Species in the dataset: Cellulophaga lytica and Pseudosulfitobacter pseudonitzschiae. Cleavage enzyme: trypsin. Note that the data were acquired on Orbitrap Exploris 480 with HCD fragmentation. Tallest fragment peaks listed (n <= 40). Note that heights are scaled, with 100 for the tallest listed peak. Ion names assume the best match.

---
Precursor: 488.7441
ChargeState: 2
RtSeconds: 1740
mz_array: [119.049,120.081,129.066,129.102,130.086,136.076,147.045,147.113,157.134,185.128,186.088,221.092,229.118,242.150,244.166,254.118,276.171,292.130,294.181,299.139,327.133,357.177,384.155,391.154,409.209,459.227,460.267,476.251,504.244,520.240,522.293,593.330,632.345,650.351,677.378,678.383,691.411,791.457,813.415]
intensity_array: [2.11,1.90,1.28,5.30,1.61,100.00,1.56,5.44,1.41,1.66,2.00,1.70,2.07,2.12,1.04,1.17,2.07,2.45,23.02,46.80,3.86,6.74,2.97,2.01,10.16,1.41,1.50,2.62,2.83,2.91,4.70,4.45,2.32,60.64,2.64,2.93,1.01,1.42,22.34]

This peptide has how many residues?
The peptide has 8 residues.

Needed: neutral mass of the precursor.
(m/z − 1.00728) × 2 = 975.474 Da.

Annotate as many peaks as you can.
{"147.113": "y1 +K", "294.181": "y2 +F", "409.209": "y3 +D", "522.293": "y4 +L", "593.330": "y5 +A", "650.351": "y6 +G", "813.415": "y7 +Y", "327.133": "b2 +YY", "384.155": "b3 +G", "129.102": "y1-H2O", "130.086": "y1-NH3", "276.171": "y2-H2O", "632.345": "y6-H2O", "299.139": "a2", "129.066": "int GA", "157.134": "int AL-CO", "185.128": "int AL", "221.092": "int YG", "229.118": "int LD", "242.150": "int GAL", "292.130": "int YGA", "357.177": "int GALD", "120.081": "immonium F", "136.076": "immonium Y"}

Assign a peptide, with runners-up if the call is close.
YYGALDFK (0.99)